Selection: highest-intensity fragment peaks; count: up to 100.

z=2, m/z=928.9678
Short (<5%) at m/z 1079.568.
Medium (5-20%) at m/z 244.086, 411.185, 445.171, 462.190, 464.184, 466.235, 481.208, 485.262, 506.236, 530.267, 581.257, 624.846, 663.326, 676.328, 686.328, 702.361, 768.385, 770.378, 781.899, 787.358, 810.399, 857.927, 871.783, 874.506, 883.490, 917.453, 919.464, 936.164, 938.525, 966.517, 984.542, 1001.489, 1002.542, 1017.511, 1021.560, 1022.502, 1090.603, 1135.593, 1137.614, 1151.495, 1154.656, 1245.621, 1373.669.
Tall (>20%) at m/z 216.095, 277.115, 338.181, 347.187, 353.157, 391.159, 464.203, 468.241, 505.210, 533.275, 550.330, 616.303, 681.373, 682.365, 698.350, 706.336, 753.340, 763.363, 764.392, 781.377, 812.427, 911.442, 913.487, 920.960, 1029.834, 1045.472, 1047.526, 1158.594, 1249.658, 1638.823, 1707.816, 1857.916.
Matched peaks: 347.187 y3+, 812.427 y7+, 1135.593 y10+, 624.846 y11++, 277.115 b2+, 391.159 b3+, 462.190 b4+, 1158.594 b10+, 1245.621 b11+, 1373.669 b12+, 1638.823 b14+, 466.235 y4-H2O+, 781.899 y14-H2O++, 445.171 b4-NH3+, 1707.816 b15-H2O+, 338.181 internal-LSH, 353.157 internal-SQH
Best match: FENAFLSHVISQHQSL, 0.99
Molecular formula: C84H125N23O25 | Calculated mass: 1855.9217 Da | Intensity explained: 28% | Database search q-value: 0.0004 | Protein match: ATP synthase F(1) complex subunit alpha, mitochondrial (Atp5f1a, Q03265) | Taxon: Mus musculus | Measured neutral mass: 1855.921 Da | Order taken from the database: F1-E2, S7-V9, S15-L16

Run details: Species of origin: Mus musculus. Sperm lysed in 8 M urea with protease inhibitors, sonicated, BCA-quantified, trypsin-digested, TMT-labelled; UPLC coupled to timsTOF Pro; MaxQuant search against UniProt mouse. Sample conditions: material: sperm from caudal epididymis; time: 8 weeks old; multiplexed genotypes: Tmem232 knockout and wild type. enzyme=trypsin. Which instrument? timsTOF Pro. Note that fragments of known charge are reported as if singly charged.